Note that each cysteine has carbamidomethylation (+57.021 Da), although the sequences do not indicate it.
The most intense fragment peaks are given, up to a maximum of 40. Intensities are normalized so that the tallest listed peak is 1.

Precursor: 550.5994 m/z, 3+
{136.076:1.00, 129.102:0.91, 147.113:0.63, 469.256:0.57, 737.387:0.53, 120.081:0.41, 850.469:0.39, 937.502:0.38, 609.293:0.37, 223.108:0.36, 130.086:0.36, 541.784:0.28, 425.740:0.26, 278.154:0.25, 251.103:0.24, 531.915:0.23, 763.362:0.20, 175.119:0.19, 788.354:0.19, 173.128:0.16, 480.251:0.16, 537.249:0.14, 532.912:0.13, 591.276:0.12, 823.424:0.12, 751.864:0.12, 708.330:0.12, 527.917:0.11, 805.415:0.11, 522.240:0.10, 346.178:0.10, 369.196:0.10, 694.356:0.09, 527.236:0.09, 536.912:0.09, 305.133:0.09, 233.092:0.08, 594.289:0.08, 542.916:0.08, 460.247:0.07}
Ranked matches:
1. CLRPCTVNEELMK [90%]
Mods: only the fixed ones
Calculated monoisotopic mass: 1648.7735 Da
Mass error: +1.7 ppm
Intensity explained: 25%
Backbone bonds with an ion: 4 of 12
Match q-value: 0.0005
Organism: Dicentrarchus labrax
Stretches of unproven order: C1-T6, N8-L11
Labelled peaks:
y1-H2O 129.102
y1-NH3 130.086
y1 147.113
y2 278.154
y6 763.362
b6 788.354

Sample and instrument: Derived from Dicentrarchus labrax. Sample conditions: material: blood serum. The digest was prepared with trypsin. The experiment used Orbitrap Exploris 480 as its mass spectrometer.